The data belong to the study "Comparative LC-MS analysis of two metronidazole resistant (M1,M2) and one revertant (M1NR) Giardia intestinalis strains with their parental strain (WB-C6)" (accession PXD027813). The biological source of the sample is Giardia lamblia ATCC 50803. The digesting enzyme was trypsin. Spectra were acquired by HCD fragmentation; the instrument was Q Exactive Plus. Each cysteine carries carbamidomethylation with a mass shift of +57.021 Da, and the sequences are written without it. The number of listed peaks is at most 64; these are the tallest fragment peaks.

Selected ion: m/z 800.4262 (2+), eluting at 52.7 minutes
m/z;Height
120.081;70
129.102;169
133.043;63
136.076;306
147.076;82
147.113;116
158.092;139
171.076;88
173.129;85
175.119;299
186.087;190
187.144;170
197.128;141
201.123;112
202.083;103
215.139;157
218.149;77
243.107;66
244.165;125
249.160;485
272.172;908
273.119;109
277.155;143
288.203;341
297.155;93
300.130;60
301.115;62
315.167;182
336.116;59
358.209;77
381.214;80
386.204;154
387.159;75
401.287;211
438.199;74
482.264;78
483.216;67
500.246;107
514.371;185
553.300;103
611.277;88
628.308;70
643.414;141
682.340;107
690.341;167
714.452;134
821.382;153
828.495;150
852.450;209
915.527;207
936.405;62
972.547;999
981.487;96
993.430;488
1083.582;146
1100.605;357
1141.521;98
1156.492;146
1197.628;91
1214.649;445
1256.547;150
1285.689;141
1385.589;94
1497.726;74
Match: ISNANQGSNAELILR, probability 0.99
Molecular formula: C66H114N22O24; Intensity explained: 50%; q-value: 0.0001; Protein match: Ankyrin repeat protein 1 (GL50803_0041212, A0A644EYT1); Organism: Giardia intestinalis
Peaks accounted for: 175.119: y1+, 288.203: y2+, 401.287: y3+, 514.371: y4+, 643.414: y5+, 714.452: y6+, 828.495: y7+, 915.527: y8+, 972.547: y9+, 1100.605: y10+, 1214.649: y11+, 1285.689: y12+, 201.123: b2+, 315.167: b3+, 386.204: b4+, 500.246: b5+, 628.308: b6+, 158.092: y1-NH3+, 1083.582: y10-NH3+, 1197.628: y11-NH3+, 297.155: b3-H2O+, 483.216: b5-NH3+, 611.277: b6-NH3+, 173.129: a2+, 358.209: a4+, 186.087: NA internal, 202.083: SN internal, 243.107: NQ internal, 273.119: SNA internal, 300.130: NAN internal
Likely co-fragmented peptide: LTEDCEGLEATYAK [z=2] - 147.113: y1+, 215.139: b2+, 218.149: y2+, 381.214: y3+, 482.264: y4+, 553.300: y5+, 682.340: y6+, 852.450: y8+, 981.487: y9+, 1141.521: y10+, 1256.547: y11+, 1385.589: y12+